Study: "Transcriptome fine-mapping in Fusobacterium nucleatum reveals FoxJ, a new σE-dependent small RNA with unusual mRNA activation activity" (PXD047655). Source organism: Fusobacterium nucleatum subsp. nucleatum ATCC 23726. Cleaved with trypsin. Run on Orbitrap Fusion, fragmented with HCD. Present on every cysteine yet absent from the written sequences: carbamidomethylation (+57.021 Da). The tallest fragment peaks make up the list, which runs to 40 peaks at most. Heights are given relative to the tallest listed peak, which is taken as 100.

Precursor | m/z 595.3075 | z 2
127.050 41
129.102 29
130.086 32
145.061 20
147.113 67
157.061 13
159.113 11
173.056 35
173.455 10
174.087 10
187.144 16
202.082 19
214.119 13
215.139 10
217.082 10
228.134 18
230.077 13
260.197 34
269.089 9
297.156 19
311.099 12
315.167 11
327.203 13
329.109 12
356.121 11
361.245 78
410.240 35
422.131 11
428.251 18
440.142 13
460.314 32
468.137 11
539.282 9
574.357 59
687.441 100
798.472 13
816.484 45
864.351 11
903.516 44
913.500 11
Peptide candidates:
1. GDNSELNVTIK: near certain, 99%
Modified residues: none; Error: +1.5 ppm; Bonds covered: 9 of 10; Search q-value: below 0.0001
Annotation: y1-H2O (129.102), y1-NH3 (130.086), a2 (145.061), y1 (147.113), b2 (173.056), NS-CO internal (174.087), TI-CO internal (187.144), NS internal (202.082), NV internal (214.119), TI internal (215.139), SE internal (217.082), LN internal (228.134), DN internal (230.077), y2 (260.197), b3-H2O (269.089), NVT-H2O internal (297.156), NVT internal (315.167), LNV internal (327.203), b4-H2O (356.121), y3 (361.245), LNVT internal (428.251), y4 (460.314), y5 (574.357), y6 (687.441), y7-H2O (798.472), y7 (816.484), y8 (903.516)